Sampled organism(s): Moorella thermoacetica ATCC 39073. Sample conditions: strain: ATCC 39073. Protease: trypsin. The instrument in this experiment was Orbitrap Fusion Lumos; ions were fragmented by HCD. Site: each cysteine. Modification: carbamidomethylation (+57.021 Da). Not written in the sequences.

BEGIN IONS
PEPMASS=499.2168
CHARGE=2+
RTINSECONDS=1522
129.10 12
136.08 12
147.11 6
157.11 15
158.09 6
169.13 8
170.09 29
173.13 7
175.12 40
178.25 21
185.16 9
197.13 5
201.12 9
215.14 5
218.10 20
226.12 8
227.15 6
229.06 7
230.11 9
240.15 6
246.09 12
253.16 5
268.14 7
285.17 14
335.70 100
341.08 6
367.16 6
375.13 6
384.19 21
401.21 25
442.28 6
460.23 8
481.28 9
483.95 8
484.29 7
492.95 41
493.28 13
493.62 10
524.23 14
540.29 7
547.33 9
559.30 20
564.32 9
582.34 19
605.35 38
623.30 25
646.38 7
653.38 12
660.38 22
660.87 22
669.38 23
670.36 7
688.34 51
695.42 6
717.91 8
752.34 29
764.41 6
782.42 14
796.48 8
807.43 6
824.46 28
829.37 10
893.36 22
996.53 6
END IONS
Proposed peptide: NMEVM[+15.9949]MAR
P(correct): 60%
Lower-ranked matches: NMEVMM[+15.9949]AR (40%)
Peak assignments (first sequence): 175.12 is y1 +R; 524.23 is y4 +M[+15.9949]MA; 623.30 is y5 +V; 752.34 is y6 +E; 246.09 is b2 +NM; 375.13 is b3 +E; 157.11 is y1-H2O; 158.09 is y1-NH3; 460.23 is y4-CH4SO; 559.30 is y5-CH4SO; 688.34 is y6-CH4SO; 229.06 is b2-NH3; 218.10 is a2
Likely co-fragmented peptide: RQPVTIELRPER, charge 3, m/z 498.62; its peaks: 285.17 is b2; 401.21 is y3; 582.34 is b5; 695.42 is b6; 824.46 is b7